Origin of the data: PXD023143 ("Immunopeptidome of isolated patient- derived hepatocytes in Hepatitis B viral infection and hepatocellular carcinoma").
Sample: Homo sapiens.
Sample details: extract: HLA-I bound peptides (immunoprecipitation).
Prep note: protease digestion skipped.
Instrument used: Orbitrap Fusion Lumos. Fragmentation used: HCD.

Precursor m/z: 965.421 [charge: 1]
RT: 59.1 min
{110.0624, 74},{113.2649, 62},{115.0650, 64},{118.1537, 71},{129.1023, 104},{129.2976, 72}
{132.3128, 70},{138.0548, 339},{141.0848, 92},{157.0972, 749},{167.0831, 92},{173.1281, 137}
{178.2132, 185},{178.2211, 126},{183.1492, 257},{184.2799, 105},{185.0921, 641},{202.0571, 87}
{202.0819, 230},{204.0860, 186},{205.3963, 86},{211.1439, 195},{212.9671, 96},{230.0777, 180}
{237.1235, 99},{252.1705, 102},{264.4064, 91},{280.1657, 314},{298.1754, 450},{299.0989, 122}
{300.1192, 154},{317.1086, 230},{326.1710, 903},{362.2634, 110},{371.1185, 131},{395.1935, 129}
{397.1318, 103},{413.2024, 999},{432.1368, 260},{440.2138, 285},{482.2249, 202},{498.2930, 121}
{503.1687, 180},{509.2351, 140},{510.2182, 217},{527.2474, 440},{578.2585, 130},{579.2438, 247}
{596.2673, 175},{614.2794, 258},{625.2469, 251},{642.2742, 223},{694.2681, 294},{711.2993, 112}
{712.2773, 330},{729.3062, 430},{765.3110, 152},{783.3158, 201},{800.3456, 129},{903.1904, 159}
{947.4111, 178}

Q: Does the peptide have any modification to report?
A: Nope.

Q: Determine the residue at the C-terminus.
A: That is phenylalanine (F).

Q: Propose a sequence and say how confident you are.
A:
#1 SPLDNSDAF - 99%

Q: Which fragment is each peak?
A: b4 = 413.2024, internal PLD = 326.1710, a2 = 157.0972, b2 = 185.0921, b3 = 298.1754, b5 = 527.2474, b7 = 729.3062, b7-NH3 = 712.2773, internal PLDN = 440.2138, internal DNSD = 432.1368, b6 = 614.2794, internal PL-CO = 183.1492, internal DNS = 317.1086, internal NS = 202.0819, internal PLDNSD = 642.2742, b5-NH3 = 510.2182, b8-NH3 = 783.3158, internal PL = 211.1439, internal DN = 230.0777, parent-H2O = 947.4111, b6-H2O = 596.2673, b5-H2O = 509.2351, b8 = 800.3456, b4-H2O = 395.1935, internal DNS-H2O = 299.0989, b7-H2O = 711.2993, y2 = 237.1235

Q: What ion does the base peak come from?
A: What appears at m/z 413.2024 is b4, namely the first 4 residues (SPLD), charge 1+.

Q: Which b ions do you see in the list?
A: b2, b3, b4, b5, b6, b7 and b8.